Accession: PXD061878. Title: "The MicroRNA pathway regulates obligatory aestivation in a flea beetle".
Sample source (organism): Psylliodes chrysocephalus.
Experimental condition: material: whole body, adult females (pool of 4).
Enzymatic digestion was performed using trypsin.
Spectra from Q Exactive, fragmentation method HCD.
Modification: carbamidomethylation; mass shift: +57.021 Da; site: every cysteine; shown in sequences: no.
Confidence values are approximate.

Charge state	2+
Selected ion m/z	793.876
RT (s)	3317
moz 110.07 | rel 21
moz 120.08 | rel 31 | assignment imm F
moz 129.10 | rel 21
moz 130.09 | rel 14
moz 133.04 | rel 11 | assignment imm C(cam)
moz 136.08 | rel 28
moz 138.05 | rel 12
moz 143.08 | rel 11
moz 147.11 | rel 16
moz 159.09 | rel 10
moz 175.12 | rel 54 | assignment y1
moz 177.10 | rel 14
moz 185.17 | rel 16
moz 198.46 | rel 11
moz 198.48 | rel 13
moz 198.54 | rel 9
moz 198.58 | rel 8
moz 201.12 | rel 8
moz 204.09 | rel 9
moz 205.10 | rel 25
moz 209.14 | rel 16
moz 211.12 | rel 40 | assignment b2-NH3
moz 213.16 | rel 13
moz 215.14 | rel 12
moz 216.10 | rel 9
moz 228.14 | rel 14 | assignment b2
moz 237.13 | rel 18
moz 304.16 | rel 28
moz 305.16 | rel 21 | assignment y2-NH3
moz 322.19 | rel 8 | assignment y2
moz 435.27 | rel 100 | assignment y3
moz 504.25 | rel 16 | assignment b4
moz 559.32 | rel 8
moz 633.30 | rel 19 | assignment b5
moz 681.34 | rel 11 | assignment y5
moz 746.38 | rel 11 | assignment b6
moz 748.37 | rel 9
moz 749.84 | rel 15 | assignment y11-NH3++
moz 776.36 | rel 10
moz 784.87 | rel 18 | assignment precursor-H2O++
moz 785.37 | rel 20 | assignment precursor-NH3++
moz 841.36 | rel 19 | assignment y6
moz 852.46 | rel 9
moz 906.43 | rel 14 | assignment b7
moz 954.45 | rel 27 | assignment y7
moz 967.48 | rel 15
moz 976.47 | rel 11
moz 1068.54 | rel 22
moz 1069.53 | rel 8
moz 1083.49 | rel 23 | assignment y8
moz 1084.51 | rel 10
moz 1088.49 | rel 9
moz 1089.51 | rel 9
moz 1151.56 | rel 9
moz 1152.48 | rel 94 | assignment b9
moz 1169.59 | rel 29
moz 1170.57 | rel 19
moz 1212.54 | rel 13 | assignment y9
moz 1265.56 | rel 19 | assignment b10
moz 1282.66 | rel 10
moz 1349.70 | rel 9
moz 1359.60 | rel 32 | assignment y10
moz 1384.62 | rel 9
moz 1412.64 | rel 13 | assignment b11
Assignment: ARFEELCMDLFR, confident, 99%
PTMs: only the fixed ones; Molecular formula: C69H107N19O20S2; Bonds covered: 9 of 11; Neutral mass: 1585.737 Da